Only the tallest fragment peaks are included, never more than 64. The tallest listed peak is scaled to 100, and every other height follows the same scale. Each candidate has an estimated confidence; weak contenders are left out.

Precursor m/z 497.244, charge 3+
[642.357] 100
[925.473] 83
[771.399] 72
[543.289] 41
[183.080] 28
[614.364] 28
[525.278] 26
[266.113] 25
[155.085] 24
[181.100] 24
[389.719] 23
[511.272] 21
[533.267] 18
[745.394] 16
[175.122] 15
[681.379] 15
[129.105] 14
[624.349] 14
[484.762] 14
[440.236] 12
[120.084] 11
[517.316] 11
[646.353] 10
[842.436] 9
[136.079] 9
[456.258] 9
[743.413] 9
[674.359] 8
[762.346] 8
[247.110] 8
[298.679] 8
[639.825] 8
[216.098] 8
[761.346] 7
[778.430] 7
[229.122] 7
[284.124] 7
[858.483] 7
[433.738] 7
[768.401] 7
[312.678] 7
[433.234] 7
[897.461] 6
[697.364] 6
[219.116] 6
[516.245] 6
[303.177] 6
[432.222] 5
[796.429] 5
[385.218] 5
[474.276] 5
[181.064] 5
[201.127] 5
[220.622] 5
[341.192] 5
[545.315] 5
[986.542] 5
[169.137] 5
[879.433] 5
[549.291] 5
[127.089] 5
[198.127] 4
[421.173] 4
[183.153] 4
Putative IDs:
  GQVMDTLAEIQER - 0.90
PTMs: none | Molecular formula: C61H104N18O23S | Monoisotopic mass: 1488.7242 Da | Intensity explained: 6% | Bonds covered: 5 of 12 | Neutral mass: 1488.710 Da | Order taken from the database: G1-T6, I10-E12
Matched peaks: 175.122 (y1), 545.315 (y4), 674.359 (y5), 745.394 (y6), 858.483 (y7)

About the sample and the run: Digestion was done with trypsin. Measured on Q Exactive Plus (HCD).